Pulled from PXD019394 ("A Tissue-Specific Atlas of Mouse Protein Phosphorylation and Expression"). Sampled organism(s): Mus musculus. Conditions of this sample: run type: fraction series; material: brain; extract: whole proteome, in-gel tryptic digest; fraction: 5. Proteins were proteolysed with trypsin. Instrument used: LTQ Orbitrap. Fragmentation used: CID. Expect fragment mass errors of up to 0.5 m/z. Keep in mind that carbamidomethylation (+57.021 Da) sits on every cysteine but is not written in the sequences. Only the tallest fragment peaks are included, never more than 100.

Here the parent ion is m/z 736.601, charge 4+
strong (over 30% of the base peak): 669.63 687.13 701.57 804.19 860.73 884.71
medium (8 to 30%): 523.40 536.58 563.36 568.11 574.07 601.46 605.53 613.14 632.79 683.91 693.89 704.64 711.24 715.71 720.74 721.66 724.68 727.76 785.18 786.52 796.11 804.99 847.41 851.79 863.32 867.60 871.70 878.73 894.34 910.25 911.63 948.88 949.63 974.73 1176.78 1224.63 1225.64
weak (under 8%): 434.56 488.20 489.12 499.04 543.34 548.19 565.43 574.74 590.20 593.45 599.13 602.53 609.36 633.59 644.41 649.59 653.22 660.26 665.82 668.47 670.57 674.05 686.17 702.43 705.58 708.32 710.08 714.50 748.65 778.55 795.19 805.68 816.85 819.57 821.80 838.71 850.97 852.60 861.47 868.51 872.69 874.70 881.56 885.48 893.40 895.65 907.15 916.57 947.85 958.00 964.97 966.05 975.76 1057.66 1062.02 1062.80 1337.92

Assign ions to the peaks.
mz,ion
867.60,y(7)
605.53,y(10)++
804.19,y(13)++
536.58,y(13)+++
860.73,y(14)++
574.07,y(14)+++
910.25,y(15)++
704.64,y(17)+++
884.71,y(22)+++
590.20,b(5)
563.36,b(9)++
1224.63,b(10)
613.14,b(10)++
669.63,b(11)++
786.52,b(13)++
974.73,b(16)++
687.13,y(11)++ or b(6)-H2O
868.51,y(7) M+1
1225.64,b(10) M+1

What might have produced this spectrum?
YEISPDKEYVLFSYNVEPVYQHSH
Reliability: 0.99

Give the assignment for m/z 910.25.
For m/z 910.25, the assignment is y(15)++: the last 15 residues (VLFSYNVEPVYQHSH), charge 2+.

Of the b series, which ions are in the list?
b5, b9, b10, b11, b13 and b16.

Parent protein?
A-type potassium channel modulatory protein DPP6 (Dpp6, Q9Z218), residues 131 to 154.